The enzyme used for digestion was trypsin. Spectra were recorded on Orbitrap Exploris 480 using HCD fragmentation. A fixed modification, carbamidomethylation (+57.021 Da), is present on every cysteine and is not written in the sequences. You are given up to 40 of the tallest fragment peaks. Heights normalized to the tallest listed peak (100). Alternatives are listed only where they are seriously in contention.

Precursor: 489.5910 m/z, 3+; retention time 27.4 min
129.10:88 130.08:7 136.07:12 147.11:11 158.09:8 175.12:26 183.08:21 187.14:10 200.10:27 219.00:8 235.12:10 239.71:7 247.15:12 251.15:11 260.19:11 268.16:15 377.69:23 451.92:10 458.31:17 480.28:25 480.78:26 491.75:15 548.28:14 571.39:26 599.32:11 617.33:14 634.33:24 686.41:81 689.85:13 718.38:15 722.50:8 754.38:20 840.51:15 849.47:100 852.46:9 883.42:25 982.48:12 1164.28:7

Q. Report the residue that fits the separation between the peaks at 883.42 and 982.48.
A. The spacing of 99.06 matches valine (V), whose residue mass is 99.07.

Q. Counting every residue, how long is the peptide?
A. Residues: 13.

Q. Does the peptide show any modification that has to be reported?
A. No, none.

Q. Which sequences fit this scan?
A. AQATLVEHELAER
Confidence in the match: almost certain, 99%

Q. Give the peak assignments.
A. 200.10 b2, 175.12 y1, 883.42 y7, 634.33 y11^2+, 377.69 y6^2+, 183.08 b2-17, 754.38 y6, 491.75 y8^2+, 617.33 y5, 548.28 y9^2+, 689.85 y12-17^2+, 982.48 y8, 599.32 y5-18, 158.09 y1-17

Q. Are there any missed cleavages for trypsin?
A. The peptide contains none.